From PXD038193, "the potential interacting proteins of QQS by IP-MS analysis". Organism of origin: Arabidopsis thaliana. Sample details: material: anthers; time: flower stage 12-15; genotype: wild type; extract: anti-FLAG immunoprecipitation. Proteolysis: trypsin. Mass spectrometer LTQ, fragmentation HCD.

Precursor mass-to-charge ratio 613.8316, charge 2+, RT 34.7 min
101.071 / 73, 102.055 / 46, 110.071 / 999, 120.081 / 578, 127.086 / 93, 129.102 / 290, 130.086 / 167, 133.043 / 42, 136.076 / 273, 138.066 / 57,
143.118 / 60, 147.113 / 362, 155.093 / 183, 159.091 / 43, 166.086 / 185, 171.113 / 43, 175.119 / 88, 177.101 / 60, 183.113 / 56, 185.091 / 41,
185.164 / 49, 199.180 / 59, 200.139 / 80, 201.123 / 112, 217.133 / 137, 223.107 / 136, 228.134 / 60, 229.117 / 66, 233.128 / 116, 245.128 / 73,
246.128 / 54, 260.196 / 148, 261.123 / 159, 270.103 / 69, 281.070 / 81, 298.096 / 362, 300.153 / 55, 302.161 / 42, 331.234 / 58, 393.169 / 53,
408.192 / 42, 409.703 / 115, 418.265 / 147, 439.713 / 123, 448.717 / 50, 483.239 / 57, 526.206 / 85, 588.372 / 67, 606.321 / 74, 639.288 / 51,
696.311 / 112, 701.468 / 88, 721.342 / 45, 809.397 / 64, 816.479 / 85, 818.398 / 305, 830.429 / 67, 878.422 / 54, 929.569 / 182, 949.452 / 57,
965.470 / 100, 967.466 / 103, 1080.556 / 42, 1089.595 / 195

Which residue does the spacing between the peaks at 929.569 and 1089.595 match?
The observed gap, 160.026, agrees with the residue mass of cysteine (C) with carbamidomethylation, 160.031.

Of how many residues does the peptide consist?
The peptide is 11 residues long.

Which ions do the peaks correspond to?
y_1 +K at 147.113, y_2 +L at 260.196, y_3 +A at 331.234, y_4 +S at 418.265, y_6 +GI at 588.372, y_8 +DL at 816.479, y_9 +L at 929.569, y_10 +C[+57.0215] at 1089.595, b_2 +HC[+57.0215] at 298.096, b_4 +LD at 526.206, b_5 +L at 639.288, b_6 +G at 696.311, b_7 +I at 809.397, b_8 2+ +S at 448.717, b_9 +A at 967.466, b_10 +L at 1080.556, y_1-H2O at 129.102, y_1-NH3 at 130.086, b_3-H2O at 393.169, b_8-H2O at 878.422, b_8-H2O 2+ at 439.713, b_9-H2O at 949.452, a_2 at 270.103, LG-CO internal at 143.118, LG internal at 171.113, IS-H2O internal at 183.113, IS internal at 201.123, LD internal at 229.117, immonium H at 110.071, immonium C(cam) at 133.043

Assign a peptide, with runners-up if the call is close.
HC[+57.0215]LDLGISALK (confidence 0.99)
Likely also present: YPFPDLSSSGR [z=2] - y_1 at 175.119, b_2 at 261.123, b_3 at 408.192, y_6 at 606.321, y_7 at 721.342, y_8 at 818.398, y_9 at 965.470